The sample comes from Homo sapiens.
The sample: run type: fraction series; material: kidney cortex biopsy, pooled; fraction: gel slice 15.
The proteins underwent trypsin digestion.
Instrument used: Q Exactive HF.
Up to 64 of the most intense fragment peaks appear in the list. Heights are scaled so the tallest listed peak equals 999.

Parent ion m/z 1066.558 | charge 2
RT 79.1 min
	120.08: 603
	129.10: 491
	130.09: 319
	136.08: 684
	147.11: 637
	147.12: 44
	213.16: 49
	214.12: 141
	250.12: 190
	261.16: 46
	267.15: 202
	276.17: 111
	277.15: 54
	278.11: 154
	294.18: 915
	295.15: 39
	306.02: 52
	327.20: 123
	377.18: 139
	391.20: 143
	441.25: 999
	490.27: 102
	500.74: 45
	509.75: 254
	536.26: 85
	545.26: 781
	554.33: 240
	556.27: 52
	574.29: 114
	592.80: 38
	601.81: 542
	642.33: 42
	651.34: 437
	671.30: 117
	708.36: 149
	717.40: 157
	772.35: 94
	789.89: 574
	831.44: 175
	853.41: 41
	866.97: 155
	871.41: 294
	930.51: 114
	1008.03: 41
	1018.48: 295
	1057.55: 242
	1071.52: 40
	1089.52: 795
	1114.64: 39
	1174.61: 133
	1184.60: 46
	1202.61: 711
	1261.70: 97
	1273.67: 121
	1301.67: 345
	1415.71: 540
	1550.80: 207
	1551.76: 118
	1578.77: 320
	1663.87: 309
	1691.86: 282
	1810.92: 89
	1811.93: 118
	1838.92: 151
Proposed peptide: no confident match
Neutral mass: 2131.101 Da